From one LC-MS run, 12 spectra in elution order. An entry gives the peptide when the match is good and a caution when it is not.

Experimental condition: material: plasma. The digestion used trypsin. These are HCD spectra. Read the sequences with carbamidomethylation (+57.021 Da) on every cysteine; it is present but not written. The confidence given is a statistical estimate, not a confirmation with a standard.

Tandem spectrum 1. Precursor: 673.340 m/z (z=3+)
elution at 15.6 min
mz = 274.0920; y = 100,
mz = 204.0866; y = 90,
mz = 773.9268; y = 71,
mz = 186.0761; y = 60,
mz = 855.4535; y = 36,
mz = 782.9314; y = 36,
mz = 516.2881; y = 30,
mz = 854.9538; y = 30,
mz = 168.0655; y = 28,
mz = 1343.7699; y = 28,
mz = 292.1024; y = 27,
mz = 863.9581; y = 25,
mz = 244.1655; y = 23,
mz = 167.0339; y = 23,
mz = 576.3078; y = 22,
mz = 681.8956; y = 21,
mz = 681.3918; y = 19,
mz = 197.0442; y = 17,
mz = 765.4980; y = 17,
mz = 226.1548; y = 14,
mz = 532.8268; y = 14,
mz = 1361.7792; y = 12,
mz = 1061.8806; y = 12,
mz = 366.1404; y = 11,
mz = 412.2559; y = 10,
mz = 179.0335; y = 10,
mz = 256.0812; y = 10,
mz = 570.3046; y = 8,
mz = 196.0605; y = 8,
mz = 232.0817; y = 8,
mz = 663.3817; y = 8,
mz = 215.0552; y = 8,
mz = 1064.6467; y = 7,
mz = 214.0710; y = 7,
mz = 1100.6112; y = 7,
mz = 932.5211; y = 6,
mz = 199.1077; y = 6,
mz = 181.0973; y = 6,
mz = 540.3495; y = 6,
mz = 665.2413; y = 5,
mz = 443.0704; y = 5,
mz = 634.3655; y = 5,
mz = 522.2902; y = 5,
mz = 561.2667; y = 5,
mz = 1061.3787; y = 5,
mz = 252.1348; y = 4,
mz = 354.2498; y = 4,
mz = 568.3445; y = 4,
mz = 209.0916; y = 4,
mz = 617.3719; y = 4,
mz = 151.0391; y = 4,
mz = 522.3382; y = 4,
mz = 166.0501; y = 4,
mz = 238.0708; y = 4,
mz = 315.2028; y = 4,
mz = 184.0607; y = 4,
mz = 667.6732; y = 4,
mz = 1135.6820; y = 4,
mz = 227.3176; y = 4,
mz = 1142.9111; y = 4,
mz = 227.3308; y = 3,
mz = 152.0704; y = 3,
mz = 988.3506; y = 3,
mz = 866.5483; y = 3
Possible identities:
1. EPAPTTPKKPAPK plus O-linked sugar of composition HexNAc1Hex1NeuAc1 (+656.228 Da), site not determined, 0.90
Ion assignments:
y2 244.1655
y3 315.2028
y4 412.2559
y5 540.3495
y7 765.4980
y8 866.5483
y10 1064.6467
y10^2 532.8268
y11 1135.6820
y11^2 568.3445
y2-H2O 226.1548
b2-H2O 209.0916
b9-H2O 932.5211
b11-H2O 1100.6112
a2 199.1077
HexNAc-2H2O oxonium 168.0655
HexNAc-H2O oxonium 186.0761
HexNAc oxonium 204.0866
NeuAc-H2O oxonium 274.0920
NeuAc oxonium 292.1024
HexHexNAc oxonium 366.1404
Y1^3 522.2902
Y0^2 681.3918
Y1^2 782.9314
Y0 1361.7792
int(PKK) 354.2498
int(PKKPA) 522.3382
Y0^2 isotope 681.8956

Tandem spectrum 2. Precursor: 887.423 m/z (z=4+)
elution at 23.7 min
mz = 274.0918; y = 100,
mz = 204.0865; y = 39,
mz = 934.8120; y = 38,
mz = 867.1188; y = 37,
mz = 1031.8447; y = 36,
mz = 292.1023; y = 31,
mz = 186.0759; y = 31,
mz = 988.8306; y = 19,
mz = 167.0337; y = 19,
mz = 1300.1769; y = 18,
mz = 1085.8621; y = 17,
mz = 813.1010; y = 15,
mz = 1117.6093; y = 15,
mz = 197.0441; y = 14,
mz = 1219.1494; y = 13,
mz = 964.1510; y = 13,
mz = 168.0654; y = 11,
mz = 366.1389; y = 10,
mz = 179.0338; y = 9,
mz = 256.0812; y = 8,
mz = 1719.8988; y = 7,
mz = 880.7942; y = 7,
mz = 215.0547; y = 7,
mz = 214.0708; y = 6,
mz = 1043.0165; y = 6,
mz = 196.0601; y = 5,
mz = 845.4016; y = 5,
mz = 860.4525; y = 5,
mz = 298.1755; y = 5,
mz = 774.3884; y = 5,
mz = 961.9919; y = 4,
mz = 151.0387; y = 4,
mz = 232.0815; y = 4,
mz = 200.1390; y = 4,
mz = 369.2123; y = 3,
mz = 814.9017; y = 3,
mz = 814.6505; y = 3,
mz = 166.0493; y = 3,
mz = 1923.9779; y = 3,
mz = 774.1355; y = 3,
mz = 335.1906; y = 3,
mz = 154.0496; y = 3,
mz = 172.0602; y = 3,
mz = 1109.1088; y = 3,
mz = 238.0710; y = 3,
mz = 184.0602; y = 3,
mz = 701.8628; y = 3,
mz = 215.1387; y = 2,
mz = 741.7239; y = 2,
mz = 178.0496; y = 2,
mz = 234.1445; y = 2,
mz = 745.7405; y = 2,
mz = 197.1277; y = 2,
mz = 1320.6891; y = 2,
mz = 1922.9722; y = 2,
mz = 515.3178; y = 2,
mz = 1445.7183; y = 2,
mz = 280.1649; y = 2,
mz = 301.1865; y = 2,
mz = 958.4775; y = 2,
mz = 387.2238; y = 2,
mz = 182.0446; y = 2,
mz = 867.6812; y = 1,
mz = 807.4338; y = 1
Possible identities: no confident match

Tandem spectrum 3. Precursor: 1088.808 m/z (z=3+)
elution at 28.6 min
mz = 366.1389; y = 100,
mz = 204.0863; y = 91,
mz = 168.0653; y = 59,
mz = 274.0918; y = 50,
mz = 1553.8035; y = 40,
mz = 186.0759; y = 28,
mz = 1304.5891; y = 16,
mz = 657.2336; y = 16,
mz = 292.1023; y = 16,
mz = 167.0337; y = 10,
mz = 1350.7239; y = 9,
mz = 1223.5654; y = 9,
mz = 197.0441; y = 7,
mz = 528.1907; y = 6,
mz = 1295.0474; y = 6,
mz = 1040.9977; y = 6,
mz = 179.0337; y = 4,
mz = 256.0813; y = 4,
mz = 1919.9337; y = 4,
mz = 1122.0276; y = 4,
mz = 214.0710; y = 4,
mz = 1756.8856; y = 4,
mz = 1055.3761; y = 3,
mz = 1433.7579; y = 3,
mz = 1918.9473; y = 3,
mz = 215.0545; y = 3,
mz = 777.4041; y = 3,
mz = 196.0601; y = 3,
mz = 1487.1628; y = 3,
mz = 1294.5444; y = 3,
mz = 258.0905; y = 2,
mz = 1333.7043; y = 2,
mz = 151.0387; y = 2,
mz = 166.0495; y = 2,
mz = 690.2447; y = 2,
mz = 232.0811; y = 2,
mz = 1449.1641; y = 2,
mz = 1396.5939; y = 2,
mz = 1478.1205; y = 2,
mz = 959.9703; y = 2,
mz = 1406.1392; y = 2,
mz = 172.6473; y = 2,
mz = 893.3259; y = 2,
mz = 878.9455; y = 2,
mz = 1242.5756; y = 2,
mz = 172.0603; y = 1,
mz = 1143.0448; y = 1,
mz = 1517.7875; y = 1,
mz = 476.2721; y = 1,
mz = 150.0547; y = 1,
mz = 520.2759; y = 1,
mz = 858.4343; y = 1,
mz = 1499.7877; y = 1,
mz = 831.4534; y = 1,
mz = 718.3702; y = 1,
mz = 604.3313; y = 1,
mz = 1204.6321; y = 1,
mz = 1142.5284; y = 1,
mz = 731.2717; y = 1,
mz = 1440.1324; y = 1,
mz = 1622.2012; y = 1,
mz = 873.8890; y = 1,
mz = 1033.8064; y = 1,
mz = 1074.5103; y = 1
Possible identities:
1. VYSGILN(+1913.68)QSEIK, 0.90
Ion assignments:
y4 476.2721
y5 604.3313
y6 718.3702
y7 831.4534
b5 520.2759
b11 1204.6321
b8-NH3 858.4343
b10-NH3 1074.5103
HexNAc-2H2O oxonium 168.0653
HexNAc-H2O oxonium 186.0759
HexNAc oxonium 204.0863
NeuAc-H2O oxonium 274.0918
NeuAc oxonium 292.1023
HexHexNAc oxonium 366.1389
Hex2HexNAc oxonium 528.1907
HexHexNAcNeuAc oxonium 657.2336
Y1^2 777.4041
Y2^2 878.9455
Y3^2 959.9703
Y4^2 1040.9977
Y5^2 1122.0276
Y0 1350.7239
Y1 1553.8035
Y2 1756.8856
Y3 1918.9473

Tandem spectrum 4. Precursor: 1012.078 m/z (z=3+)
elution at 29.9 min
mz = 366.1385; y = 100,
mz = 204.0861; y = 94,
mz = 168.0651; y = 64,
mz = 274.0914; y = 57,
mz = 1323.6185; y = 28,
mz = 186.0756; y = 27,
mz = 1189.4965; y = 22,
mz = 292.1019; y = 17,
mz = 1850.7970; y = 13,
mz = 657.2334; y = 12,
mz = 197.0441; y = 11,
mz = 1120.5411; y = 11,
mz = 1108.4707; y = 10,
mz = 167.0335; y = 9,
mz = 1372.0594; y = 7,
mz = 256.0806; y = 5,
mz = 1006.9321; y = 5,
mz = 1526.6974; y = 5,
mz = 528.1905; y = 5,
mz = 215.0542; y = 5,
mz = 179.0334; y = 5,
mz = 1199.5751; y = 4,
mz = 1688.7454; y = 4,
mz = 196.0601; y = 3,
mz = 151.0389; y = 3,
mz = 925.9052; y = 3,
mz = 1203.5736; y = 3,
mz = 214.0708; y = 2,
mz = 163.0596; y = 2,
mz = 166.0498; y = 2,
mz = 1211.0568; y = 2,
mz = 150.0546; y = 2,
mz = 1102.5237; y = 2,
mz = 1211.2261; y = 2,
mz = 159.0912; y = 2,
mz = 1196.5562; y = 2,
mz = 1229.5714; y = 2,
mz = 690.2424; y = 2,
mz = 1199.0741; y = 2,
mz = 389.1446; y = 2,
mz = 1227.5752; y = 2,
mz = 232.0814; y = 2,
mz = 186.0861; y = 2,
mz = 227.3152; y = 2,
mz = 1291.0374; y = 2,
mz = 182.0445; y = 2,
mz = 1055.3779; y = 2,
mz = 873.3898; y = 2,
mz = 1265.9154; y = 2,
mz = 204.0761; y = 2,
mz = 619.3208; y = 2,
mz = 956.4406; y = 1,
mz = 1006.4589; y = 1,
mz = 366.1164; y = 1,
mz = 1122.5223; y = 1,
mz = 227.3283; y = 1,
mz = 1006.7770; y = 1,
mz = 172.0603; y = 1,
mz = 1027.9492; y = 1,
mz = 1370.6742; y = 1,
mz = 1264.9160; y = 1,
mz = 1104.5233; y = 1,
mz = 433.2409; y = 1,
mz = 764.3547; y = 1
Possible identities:
1. WSDIWN(+1913.68)ATK, 0.90
Ion assignments:
y4 433.2409
y5 619.3208
b3 389.1446
b7 873.3898
b8-H2O 956.4406
HexNAc-2H2O oxonium 168.0651
HexNAc-H2O oxonium 186.0756
HexNAc oxonium 204.0861
NeuAc-H2O oxonium 274.0914
NeuAc oxonium 292.1019
HexHexNAc oxonium 366.1385
Hex2HexNAc oxonium 528.1905
HexHexNAcNeuAc oxonium 657.2334
Y4^2 925.9052
Y5^2 1006.9321
Y0 1120.5411
Y1 1323.6185
Y2 1526.6974
Y3 1688.7454
Y4 1850.7970
int(NA) 186.0861
immonium W 159.0912

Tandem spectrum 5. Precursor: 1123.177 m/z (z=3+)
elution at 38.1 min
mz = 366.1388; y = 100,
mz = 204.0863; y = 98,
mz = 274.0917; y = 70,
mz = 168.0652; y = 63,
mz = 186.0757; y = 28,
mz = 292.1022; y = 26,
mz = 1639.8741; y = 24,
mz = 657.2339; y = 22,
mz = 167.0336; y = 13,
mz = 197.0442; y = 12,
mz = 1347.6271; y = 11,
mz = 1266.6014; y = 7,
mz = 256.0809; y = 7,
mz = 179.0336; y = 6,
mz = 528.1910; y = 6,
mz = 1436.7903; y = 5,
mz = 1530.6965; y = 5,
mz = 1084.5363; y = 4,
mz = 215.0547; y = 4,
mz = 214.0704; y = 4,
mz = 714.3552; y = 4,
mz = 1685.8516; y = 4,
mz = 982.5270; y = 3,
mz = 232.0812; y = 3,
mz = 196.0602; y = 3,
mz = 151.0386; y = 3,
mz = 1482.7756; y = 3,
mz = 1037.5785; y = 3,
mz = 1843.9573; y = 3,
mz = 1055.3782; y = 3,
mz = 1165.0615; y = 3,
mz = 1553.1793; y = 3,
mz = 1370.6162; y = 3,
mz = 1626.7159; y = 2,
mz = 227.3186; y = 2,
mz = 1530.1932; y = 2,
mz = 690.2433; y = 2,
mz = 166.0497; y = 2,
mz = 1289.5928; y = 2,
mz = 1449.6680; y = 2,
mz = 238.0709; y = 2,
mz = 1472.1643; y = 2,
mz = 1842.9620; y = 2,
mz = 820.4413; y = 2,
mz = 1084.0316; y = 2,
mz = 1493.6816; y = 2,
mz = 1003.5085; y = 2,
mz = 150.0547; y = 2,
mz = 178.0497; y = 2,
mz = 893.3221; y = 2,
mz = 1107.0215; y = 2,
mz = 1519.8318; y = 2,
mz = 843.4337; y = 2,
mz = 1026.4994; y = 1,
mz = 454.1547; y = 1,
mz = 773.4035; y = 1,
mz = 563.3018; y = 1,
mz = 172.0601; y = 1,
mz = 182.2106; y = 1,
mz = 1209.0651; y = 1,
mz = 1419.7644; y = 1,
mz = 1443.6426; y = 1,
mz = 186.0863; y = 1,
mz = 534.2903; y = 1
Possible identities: no peptide assigned

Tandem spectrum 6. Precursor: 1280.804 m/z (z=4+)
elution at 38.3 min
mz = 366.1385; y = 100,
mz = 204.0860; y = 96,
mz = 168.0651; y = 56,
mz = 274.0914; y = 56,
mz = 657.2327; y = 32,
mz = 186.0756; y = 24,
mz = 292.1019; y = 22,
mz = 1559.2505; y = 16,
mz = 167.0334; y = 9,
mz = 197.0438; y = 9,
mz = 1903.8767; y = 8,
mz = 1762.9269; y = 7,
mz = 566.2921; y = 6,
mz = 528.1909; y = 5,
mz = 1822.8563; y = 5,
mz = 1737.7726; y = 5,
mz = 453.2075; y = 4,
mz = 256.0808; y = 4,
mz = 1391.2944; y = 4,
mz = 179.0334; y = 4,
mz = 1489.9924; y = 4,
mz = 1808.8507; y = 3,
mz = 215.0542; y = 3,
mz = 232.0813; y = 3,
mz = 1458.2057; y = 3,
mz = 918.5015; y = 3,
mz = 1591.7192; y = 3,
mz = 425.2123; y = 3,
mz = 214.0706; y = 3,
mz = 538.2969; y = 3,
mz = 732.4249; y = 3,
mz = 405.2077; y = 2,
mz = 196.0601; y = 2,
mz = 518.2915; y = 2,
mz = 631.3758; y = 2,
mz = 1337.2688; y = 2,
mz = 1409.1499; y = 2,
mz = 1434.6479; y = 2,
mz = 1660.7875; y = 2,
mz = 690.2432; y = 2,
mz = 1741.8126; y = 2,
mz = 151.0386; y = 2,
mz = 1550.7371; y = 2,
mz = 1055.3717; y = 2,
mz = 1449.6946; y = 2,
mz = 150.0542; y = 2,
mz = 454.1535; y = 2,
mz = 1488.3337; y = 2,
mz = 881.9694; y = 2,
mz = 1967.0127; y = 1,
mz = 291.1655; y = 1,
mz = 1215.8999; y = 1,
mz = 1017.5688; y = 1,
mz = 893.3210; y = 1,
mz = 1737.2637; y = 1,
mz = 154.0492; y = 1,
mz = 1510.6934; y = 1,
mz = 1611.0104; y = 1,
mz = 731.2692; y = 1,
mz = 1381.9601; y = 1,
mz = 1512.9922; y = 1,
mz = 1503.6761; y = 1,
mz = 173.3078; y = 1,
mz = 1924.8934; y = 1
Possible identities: unknown

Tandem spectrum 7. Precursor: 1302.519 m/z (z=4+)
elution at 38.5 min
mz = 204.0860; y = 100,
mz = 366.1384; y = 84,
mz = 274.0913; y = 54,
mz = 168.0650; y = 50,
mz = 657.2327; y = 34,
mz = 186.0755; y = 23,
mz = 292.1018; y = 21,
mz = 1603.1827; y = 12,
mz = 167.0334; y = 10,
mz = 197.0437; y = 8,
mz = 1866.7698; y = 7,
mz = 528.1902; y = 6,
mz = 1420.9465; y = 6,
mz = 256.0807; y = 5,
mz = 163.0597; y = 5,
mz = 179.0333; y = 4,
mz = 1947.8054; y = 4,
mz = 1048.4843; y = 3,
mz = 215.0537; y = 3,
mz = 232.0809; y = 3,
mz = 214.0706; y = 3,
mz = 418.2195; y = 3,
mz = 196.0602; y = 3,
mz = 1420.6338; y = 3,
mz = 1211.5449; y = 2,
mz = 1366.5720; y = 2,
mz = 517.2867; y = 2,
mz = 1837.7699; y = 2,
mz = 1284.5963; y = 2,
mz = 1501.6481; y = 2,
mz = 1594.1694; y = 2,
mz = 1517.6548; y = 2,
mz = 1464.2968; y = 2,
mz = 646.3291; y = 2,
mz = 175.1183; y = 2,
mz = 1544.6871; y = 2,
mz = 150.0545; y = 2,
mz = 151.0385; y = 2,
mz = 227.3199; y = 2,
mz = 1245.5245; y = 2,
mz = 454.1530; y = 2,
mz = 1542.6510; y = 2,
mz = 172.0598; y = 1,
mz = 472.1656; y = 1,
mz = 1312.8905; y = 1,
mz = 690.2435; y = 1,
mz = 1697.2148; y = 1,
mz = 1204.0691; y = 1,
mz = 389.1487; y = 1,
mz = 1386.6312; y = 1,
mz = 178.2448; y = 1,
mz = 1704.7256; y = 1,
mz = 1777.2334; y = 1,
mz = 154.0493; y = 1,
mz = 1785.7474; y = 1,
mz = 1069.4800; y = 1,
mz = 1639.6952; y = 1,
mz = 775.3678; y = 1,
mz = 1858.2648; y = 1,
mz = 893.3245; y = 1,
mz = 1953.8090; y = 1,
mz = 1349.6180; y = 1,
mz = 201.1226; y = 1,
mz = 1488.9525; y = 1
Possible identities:
1. EVSFLN(+2204.77)CSLDNGGCTHYCLEEVGWR, 0.90
Ion assignments:
y1 175.1183
y3 418.2195
y4 517.2867
y5 646.3291
y6 775.3678
y8 1048.4843
y9 1211.5449
y15 1837.7699
a2 201.1226
HexNAc-2H2O oxonium 168.0650
HexNAc-H2O oxonium 186.0755
HexNAc oxonium 204.0860
NeuAc-H2O oxonium 274.0913
NeuAc oxonium 292.1018
HexHexNAc oxonium 366.1384
Hex2HexNAc oxonium 528.1902
HexHexNAcNeuAc oxonium 657.2327
Y0^2 1501.6481
Y1^2 1603.1827
Y2^2 1704.7256
Y3^2 1785.7474
Y4^2 1866.7698
Y5^2 1947.8054

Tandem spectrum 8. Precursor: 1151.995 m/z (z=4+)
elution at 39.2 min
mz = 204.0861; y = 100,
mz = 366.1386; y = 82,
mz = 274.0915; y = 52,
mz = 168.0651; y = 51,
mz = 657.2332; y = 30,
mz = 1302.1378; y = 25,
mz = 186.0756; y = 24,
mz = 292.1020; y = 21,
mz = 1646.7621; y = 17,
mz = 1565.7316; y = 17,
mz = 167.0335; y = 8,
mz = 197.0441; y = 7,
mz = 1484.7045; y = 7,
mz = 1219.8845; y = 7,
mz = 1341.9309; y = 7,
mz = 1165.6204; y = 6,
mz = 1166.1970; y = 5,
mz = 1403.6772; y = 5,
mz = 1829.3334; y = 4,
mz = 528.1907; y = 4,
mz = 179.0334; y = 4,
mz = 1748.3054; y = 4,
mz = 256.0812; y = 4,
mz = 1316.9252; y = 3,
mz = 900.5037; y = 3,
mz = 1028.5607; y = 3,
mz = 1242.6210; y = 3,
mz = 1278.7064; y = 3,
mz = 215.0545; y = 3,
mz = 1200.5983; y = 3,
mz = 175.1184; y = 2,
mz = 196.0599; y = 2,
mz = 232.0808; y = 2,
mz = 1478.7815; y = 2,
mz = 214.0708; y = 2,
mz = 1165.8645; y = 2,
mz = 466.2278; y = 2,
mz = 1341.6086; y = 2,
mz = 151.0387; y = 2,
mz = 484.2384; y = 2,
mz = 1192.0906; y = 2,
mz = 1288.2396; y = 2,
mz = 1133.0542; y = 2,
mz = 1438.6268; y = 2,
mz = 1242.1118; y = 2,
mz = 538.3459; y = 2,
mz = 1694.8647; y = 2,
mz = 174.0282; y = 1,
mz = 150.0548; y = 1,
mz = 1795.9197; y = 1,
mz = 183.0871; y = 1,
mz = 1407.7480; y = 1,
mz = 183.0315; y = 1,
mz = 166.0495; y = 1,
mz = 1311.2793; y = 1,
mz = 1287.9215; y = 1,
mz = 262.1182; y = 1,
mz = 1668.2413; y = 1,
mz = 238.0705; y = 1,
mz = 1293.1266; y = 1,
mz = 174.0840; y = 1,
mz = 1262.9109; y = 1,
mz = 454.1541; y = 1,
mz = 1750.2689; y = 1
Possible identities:
1. FN(+2204.77)LTETSEAEIHQSFQHLLR, 0.90
Ion assignments:
y1 175.1184
y4 538.3459
y7 900.5037
y8 1028.5607
y9 1165.6204
y10 1278.7064
y11 1407.7480
y12 1478.7815
y14 1694.8647
y15 1795.9197
b2 262.1182
HexNAc-2H2O oxonium 168.0651
HexNAc-H2O oxonium 186.0756
HexNAc oxonium 204.0861
NeuAc-H2O oxonium 274.0915
NeuAc oxonium 292.1020
HexHexNAc oxonium 366.1386
Hex2HexNAc oxonium 528.1907
HexHexNAcNeuAc oxonium 657.2332
Y0^2 1200.5983
Y1^2 1302.1378
Y2^2 1403.6772
Y3^2 1484.7045
Y4^2 1565.7316
Y5^2 1646.7621

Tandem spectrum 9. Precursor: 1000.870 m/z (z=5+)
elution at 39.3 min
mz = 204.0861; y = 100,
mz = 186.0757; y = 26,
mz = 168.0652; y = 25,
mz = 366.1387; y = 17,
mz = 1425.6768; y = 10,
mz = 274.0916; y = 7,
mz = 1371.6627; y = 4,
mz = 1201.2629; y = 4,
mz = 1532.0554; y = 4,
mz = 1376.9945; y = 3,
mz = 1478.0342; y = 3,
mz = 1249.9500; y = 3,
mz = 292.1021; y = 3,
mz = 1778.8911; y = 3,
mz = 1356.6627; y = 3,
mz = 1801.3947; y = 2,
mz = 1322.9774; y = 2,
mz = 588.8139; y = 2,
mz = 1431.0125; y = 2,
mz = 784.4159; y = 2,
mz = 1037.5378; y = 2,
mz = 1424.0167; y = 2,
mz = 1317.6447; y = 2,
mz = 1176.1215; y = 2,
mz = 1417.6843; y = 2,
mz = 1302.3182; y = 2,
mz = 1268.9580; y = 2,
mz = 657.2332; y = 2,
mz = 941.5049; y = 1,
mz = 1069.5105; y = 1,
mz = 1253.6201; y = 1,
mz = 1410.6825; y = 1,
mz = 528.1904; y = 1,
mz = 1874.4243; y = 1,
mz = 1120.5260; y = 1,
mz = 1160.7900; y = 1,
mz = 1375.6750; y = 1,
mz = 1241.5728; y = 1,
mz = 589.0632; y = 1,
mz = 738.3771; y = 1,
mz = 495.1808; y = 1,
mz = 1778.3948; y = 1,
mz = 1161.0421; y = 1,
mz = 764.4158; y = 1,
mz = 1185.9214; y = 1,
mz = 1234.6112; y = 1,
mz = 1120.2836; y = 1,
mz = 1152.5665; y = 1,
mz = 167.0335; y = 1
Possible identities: unassigned

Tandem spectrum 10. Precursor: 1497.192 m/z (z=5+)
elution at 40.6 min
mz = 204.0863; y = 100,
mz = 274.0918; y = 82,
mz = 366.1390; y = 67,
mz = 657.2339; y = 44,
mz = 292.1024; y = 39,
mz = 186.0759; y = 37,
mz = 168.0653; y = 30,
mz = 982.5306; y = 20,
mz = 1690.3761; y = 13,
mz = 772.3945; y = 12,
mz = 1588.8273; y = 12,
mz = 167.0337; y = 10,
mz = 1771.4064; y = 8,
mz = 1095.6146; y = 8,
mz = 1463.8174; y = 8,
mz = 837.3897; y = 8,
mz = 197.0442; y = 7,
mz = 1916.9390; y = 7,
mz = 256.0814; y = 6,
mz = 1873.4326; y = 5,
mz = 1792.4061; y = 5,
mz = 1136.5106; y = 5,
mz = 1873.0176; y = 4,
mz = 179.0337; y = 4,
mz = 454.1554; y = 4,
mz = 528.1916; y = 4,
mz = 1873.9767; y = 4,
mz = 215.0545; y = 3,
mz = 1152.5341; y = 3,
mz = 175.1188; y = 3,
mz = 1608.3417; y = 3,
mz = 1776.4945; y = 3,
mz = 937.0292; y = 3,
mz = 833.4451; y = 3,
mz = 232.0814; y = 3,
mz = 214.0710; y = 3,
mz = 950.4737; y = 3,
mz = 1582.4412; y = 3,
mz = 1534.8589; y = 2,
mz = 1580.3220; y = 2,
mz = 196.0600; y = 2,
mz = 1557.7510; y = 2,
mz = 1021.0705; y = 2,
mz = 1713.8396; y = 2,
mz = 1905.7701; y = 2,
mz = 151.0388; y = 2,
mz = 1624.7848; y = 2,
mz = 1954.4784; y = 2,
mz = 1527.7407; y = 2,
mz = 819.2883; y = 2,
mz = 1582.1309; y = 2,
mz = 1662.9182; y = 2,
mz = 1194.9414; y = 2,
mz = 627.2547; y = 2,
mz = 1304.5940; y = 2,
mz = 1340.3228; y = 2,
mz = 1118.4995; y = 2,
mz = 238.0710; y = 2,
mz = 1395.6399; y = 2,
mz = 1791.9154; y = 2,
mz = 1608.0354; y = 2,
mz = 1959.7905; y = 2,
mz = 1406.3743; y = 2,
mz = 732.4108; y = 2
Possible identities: unidentified

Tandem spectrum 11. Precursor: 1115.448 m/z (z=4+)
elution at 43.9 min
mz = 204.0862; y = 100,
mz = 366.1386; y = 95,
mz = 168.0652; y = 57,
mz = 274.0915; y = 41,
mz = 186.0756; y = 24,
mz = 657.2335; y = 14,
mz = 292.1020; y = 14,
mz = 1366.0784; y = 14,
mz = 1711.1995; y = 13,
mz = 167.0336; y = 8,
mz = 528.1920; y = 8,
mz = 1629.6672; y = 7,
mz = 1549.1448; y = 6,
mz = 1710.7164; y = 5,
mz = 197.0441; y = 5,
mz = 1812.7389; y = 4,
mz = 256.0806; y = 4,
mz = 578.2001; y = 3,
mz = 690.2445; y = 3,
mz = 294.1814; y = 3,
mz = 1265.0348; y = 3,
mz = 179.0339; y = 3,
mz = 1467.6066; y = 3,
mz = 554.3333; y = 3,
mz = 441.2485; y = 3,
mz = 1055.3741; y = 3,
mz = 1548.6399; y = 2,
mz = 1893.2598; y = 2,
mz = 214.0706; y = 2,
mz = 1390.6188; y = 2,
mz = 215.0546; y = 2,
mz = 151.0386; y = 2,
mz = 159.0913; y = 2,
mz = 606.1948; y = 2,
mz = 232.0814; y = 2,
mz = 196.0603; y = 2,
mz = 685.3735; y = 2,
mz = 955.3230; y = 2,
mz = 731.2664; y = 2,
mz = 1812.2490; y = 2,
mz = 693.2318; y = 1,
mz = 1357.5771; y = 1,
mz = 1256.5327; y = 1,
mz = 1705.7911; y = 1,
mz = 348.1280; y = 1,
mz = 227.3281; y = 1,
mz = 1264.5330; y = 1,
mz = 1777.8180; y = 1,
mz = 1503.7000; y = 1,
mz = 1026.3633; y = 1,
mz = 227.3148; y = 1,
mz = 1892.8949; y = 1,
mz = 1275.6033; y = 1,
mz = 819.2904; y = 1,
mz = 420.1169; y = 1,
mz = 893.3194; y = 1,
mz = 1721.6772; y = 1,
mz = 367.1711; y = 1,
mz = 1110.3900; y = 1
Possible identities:
1. CSDGWSFDATTLDDNGTMLFFK, glycosylated (about 1931 Da of glycan, composition uncertain), 0.90
Ion assignments:
y2 294.1814
y3 441.2485
y4 554.3333
y5 685.3735
b4 420.1169
b5 606.1948
b6 693.2318
b8 955.3230
b9 1026.3633
a5 578.2001
HexNAc-2H2O oxonium 168.0652
HexNAc-H2O oxonium 186.0756
HexNAc oxonium 204.0862
HexHexNAc oxonium 366.1386
Hex2HexNAc oxonium 528.1920
Y0^2 1264.5330
Y1^2 1366.0784
Y2^2 1467.6066
Y3^2 1548.6399
Y4^2 1629.6672
Y5^2 1710.7164
immonium W 159.0913
Y0^2 isotope 1265.0348
Y3^2 isotope 1549.1448

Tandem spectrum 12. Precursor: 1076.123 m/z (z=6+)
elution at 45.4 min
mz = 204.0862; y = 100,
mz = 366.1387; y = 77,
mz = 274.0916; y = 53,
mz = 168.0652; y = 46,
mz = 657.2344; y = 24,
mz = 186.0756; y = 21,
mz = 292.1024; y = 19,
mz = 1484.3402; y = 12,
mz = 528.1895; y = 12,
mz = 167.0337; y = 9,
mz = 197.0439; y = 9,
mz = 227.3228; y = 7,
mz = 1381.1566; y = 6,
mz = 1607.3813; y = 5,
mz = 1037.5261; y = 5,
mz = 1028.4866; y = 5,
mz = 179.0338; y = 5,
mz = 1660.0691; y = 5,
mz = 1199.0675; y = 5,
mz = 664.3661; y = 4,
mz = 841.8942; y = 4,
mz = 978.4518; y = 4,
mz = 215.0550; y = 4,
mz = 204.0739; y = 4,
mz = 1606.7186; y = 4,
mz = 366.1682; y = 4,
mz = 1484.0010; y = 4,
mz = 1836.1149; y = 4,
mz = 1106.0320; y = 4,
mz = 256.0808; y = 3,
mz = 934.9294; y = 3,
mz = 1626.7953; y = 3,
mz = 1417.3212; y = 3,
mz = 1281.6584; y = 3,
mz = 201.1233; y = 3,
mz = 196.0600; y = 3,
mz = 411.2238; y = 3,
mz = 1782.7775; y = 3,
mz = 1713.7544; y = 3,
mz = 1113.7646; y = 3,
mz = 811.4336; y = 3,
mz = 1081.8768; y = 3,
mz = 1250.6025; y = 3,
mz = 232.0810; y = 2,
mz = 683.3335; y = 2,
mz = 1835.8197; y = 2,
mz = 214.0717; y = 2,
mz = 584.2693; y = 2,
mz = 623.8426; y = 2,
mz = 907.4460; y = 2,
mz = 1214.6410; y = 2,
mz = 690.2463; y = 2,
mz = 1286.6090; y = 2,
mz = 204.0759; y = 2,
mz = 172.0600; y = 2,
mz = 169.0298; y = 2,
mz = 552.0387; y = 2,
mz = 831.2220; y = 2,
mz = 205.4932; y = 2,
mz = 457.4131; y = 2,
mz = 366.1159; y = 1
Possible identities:
1. GDSGGPLVCMDANN(+2204.77)VTYVWGVVSWGENCGKPEFPGVYTK, 0.90
Ion assignments:
y3 411.2238
y6 664.3661
y7 811.4336
y9 1037.5261
y15^2 841.8942
y16^2 934.9294
y17^2 978.4518
y20^2 1106.0320
y21^2 1199.0675
b7 584.2693
b8 683.3335
HexNAc-2H2O oxonium 168.0652
HexNAc-H2O oxonium 186.0756
HexNAc oxonium 204.0862
NeuAc-H2O oxonium 274.0916
NeuAc oxonium 292.1024
HexHexNAc oxonium 366.1387
Hex2HexNAc oxonium 528.1895
HexHexNAcNeuAc oxonium 657.2344
Y1^3 1484.0010
Y5^3 1713.7544
int(VT) 201.1233
Y1^3 isotope 1484.3402